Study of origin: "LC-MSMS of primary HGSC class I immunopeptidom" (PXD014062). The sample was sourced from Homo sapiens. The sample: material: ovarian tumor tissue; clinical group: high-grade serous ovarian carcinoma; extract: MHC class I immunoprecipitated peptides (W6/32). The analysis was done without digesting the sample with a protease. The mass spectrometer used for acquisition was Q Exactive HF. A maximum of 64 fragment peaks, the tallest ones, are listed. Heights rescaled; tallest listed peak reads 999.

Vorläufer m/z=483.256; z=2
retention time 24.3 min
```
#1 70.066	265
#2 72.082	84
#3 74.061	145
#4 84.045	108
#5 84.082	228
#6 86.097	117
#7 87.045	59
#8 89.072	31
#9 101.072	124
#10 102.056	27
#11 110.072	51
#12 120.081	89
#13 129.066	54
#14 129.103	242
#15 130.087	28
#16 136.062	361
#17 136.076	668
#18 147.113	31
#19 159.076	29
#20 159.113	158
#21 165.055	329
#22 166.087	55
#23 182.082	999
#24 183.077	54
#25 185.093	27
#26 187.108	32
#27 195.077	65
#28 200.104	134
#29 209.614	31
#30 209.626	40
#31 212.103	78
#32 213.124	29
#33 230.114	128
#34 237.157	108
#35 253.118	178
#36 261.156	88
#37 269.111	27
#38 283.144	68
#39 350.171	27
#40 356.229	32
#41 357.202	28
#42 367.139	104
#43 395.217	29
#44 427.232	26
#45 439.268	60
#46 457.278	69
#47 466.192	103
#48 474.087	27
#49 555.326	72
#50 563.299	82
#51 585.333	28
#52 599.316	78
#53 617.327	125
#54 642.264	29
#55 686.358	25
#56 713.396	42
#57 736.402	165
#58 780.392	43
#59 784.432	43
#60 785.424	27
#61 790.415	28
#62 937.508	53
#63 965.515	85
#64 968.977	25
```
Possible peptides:
- TQKVQAGAY	99%
Bond coverage: 5 of 8
Observed mass: 964.497 Da
Residues the ladder does not order: T1-Q2, K3-V4, A6-G7
Peak annotations:
182.08 → y1
136.08 → Y immonium
84.08 → K-NH3 immonium
253.12 → y2
736.40 → y7
74.06 → a1
200.10 → int. AGA
230.11 → b2
101.07 → Q immonium
84.05 → Q-NH3 immonium
72.08 → V immonium
212.10 → b2-H2O
457.28 → b4
439.27 → b4-H2O
784.43 → b8
713.40 → b7
356.23 → int. QKV
585.33 → b5
357.20 → b7++